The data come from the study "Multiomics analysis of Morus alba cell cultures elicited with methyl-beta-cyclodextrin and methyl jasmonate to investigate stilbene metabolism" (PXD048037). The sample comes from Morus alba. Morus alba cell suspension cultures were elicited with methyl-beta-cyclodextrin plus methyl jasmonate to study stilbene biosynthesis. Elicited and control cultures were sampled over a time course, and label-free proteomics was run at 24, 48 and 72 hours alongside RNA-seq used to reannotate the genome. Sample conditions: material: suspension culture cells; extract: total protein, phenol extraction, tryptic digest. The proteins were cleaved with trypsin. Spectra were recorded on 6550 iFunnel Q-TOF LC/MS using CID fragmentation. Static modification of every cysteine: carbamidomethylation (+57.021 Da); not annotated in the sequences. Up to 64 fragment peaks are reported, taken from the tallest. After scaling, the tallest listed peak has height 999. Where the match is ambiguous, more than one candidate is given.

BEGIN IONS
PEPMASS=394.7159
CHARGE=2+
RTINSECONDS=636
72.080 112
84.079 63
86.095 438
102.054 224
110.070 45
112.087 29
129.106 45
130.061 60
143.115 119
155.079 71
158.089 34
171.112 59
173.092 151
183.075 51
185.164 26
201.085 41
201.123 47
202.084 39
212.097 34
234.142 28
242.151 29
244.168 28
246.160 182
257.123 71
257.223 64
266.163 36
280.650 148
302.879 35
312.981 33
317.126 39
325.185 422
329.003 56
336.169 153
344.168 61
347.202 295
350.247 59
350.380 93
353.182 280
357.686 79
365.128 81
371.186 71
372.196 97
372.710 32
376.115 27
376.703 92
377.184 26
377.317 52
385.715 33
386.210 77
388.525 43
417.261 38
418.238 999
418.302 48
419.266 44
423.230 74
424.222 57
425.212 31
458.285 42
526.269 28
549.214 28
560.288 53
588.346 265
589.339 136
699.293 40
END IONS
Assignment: EAGIATAR [95%]
Calculated mass: 787.4188 Da
Precursor error: -2.0 ppm
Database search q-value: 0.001
From protein: Chaperone protein (L484_004713, W9RSC3)
Residues: 130-137
Measured neutral mass: 787.417 Da
Residues whose order the peaks leave open: E1-A2, A7-R8
Peak identities: 86.095 imm(L/I), 102.054 a1, 112.087 imm(R-NH3), 143.115 internal GI-CO, 158.089 y1-NH3, 171.112 internal GI, 173.092 a2, 183.075 b2-H2O, 201.085 b2, 242.151 internal AGI, 246.160 y2, 266.163 y5^2, 347.202 y3, 353.182 b4-H2O, 371.186 b4, 385.715 parent-H2O^2, 386.210 parent-NH3^2, 418.238 y4, 424.222 b5-H2O, 588.346 y6